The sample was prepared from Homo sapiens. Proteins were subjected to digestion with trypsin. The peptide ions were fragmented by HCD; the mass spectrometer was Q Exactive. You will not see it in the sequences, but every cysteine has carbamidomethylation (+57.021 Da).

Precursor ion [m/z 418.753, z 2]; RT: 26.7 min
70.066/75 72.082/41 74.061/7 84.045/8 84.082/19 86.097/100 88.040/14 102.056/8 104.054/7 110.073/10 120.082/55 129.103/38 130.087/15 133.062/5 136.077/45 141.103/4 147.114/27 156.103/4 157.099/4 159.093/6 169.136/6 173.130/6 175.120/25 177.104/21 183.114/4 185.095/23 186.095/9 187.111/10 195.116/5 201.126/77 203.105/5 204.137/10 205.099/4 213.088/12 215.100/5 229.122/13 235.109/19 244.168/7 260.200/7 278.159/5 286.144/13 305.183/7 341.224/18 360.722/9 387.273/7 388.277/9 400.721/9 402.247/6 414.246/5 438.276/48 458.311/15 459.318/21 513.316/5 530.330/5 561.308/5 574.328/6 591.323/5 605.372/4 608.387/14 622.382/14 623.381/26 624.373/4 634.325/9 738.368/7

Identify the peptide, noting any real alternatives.
DIGLPPPK
Confidence: 0.99

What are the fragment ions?
70.066 -> Imm-P; 84.082 -> Imm-K-NH3; 86.097 -> Imm-L/I; 88.040 -> a1; 129.103 -> y1-H2O; 130.087 -> y1-NH3; 147.114 -> y1; 195.116 -> internal PP; 201.126 -> a2; 229.122 -> b2; 244.168 -> y2; 286.144 -> b3; 341.224 -> y3; 438.276 -> y4; 608.387 -> y6

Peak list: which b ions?
b2 and b3.

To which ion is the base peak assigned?
The peak at m/z 86.097 is Imm-L/I: the immonium ion of leucine or isoleucine.

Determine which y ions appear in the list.
y1, y2, y3, y4 and y6.

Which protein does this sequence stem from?
Large ribosomal subunit protein mL38 (MRPL38, Q96DV4), residues 89 to 96.